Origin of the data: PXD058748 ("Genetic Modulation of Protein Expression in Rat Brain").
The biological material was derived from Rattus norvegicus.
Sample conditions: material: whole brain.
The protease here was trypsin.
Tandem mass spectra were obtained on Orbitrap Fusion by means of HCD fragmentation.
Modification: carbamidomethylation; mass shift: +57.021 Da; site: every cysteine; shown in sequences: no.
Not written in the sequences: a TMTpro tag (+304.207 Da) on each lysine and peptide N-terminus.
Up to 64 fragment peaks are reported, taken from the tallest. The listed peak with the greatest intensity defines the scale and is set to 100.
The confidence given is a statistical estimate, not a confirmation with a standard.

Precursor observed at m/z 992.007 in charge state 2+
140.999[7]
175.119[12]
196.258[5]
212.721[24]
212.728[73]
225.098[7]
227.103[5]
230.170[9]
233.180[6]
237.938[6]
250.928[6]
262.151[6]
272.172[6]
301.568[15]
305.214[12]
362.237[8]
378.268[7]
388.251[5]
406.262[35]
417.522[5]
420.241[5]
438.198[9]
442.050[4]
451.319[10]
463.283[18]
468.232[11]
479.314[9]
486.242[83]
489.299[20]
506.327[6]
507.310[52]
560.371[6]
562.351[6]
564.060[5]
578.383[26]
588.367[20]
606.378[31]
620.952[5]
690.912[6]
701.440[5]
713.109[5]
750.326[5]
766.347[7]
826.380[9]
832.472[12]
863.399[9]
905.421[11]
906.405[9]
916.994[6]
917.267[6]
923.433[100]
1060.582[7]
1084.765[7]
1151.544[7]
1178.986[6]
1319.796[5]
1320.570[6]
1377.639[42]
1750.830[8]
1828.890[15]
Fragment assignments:
175.119 → y1+ +R
262.151 → y2+ +S
486.242 → y4+ +SH
826.380 → y7+ +PQD
923.433 → y8+ +P
1151.544 → y10+ +VE
1377.639 → y12+ +PE
406.262 → b1+ +T
507.310 → b2+ +T
606.378 → b3+ +V
832.472 → b5+ +PE
1060.582 → b7+ +VE
468.232 → y4-H2O+
905.421 → y8-H2O+
906.405 → y8-NH3+
489.299 → b2-H2O+
588.367 → b3-H2O+
378.268 → a1+
479.314 → a2+
578.383 → a3+
225.098 → internal SH
227.103 → internal PE
438.198 → internal PPQD
305.214 → tag ion
Leading candidate: TTVPEVEPPQDSHSR [secure, 99%]
PTMs: only the fixed ones
Molecular formula: C78[13C]7H136N22[15N]2O30
Calculated monoisotopic mass: 1982.0030 Da
Explained intensity: 62%
Bond coverage: 9 of 14
Residues whose order the peaks leave open: P4-E5, V6-E7, P9-D11, S12-H13